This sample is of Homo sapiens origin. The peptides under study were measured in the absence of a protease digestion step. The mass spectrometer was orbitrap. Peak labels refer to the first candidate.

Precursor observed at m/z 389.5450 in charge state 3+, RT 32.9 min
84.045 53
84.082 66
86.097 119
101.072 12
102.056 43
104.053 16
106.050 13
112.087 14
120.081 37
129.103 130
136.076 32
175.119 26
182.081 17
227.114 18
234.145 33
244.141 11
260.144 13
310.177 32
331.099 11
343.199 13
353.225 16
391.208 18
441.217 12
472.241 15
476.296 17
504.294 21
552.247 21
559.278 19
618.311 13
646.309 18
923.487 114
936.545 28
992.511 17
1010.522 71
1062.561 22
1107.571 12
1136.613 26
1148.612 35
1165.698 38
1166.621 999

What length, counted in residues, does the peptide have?
10 residues in total.

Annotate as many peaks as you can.
y1 (175.119); y4^2+ (260.144); y8 (923.487); b2 (244.141); b3 (391.208); b4 (504.294); b9 (992.511); y5-17 (559.278); y6-17 (646.309); y9-17 (1062.561); b2-17 (227.114); a4 (476.296); prec (1166.621); immonium L/I (86.097); immonium M (104.053); immonium R-17 (112.087); immonium F (120.081)

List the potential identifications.
1. SRFLSGGMRR 0.99

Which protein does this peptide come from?
Phospholipid-transporting ATPase ABCA3 (ABCA3, Q99758), residues 662 to 671.

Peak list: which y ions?
y1, y4 and y8.